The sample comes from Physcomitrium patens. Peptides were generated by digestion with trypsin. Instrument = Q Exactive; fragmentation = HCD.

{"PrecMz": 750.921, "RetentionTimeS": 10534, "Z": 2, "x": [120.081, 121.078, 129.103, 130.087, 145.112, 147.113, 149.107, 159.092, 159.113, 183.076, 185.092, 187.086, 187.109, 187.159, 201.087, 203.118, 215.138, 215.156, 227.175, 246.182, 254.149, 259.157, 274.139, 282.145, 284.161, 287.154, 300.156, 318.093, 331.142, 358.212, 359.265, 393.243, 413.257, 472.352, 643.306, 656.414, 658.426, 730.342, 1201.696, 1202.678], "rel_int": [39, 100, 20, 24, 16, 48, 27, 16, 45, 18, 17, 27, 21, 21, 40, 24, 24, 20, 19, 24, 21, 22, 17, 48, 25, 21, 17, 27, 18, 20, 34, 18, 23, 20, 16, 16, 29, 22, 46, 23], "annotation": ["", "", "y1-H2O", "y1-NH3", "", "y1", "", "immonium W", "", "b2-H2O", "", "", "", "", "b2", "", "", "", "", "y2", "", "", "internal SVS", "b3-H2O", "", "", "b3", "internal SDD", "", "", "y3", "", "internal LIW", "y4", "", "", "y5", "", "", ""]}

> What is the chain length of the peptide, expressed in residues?
It has 13 residues.

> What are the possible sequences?
[+42.0106]-ASVSDDLIWLLVK (confident, 99%)